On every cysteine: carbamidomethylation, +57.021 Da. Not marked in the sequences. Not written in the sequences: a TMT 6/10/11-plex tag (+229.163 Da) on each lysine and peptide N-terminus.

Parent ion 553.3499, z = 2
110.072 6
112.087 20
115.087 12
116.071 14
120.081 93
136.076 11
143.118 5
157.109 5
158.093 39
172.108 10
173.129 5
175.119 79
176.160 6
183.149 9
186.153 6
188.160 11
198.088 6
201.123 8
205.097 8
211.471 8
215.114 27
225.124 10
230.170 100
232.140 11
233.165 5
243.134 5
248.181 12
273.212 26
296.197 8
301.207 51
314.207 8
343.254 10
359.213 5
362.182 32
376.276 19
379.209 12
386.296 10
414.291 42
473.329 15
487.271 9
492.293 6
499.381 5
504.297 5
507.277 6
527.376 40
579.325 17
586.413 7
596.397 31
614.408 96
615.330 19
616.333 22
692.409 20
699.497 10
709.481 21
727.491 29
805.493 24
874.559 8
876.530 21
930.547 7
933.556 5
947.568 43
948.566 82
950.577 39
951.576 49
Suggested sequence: ALLSIFGR - 99%
PTMs: only the fixed ones
Chemical formula: C49[13C]4H89N12[15N]O12
Bonds covered: 7 of 7
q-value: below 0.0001
Neutral mass: 1104.685 Da
Order taken from the database: none
Annotation:
110.072 6 = ?
112.087 20 = R-17 immonium
115.087 12 = ?
116.071 14 = ?
120.081 93 = F immonium
136.076 11 = ?
143.118 5 = ?
157.109 5 = y1-18
158.093 39 = y1-17
172.108 10 = ?
173.129 5 = LS-28 internal
175.119 79 = y1
176.160 6 = ?
183.149 9 = ?
186.153 6 = ?
188.160 11 = ?
198.088 6 = ?
201.123 8 = LS internal
205.097 8 = FG internal
211.471 8 = ?
215.114 27 = y2-17
225.124 10 = ?
230.170 100 = tag ion
232.140 11 = y2
233.165 5 = ?
243.134 5 = ?
248.181 12 = ?
273.212 26 = a1
296.197 8 = LLS-18 internal
301.207 51 = b1
314.207 8 = LLS internal
343.254 10 = ?
359.213 5 = ?
362.182 32 = y3-17
376.276 19 = ?
379.209 12 = y3
386.296 10 = a2
414.291 42 = b2
473.329 15 = ?
487.271 9 = ?
492.293 6 = y4
499.381 5 = a3
504.297 5 = ?
507.277 6 = ?
527.376 40 = b3
579.325 17 = y5
586.413 7 = a4
596.397 31 = b4-18
614.408 96 = b4
615.330 19 = ?
616.333 22 = ?
692.409 20 = y6
699.497 10 = a5
709.481 21 = b5-18
727.491 29 = b5
805.493 24 = y7
874.559 8 = b6
876.530 21 = ?
930.547 7 = ?
933.556 5 = ?
947.568 43 = ?
948.566 82 = ?
950.577 39 = ?
951.576 49 = ?

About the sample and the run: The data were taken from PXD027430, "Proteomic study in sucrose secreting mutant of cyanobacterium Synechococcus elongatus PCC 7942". Source organism: Synechococcus elongatus PCC 7942 = FACHB-805. Proteomic analysis of a Synechococcus elongatus PCC 7942 strain engineered for inducible sucrose secretion, to see how sucrose export changes the proteome. Samples were TMT-labelled and pooled, so the single run holds several conditions mixed together. The sample: strain: PCC 7942. The digest was prepared with trypsin. Instrument for these spectra: Q Exactive HF.